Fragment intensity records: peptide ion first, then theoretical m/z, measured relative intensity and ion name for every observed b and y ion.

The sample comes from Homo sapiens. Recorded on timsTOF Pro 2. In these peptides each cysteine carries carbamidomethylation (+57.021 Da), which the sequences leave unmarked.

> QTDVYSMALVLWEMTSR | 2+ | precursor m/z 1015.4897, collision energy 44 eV
230.114 693 b_2+
345.140 790 b_3+
363.199 806 y_3+
444.209 564 b_4+
494.239 822 y_4+
607.272 370 b_5+
623.282 370 y_5+
694.304 322 b_6+
809.361 935 y_6+
825.345 370 b_7+
896.382 677 b_8+
922.445 741 y_7+
1009.466 177 b_9+
1021.514 677 y_8+
1108.534 370 b_10+
1134.598 999 y_9+
1205.635 612 y_10+
1336.675 177 y_11+
1423.707 177 y_12+
1586.771 886 y_13+

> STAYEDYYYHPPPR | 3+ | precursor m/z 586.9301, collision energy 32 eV
302.172 687 y_5++
369.224 416 y_3+
466.277 999 y_4+
546.767 320 y_8++
603.336 663 y_5+
604.280 112 y_9++
750.333 400 y_11++
766.399 360 y_6+
929.463 88 y_7+
1092.526 192 y_8+
1207.553 168 y_9+

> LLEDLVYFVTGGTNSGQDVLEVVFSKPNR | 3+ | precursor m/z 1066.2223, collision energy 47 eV
386.215 833 y_3+
471.245 400 b_4+
683.397 366 b_6+
748.410 500 y_6+
1002.511 433 y_19++
1053.035 383 y_20++
1257.635 999 y_23++
1485.746 699 y_27++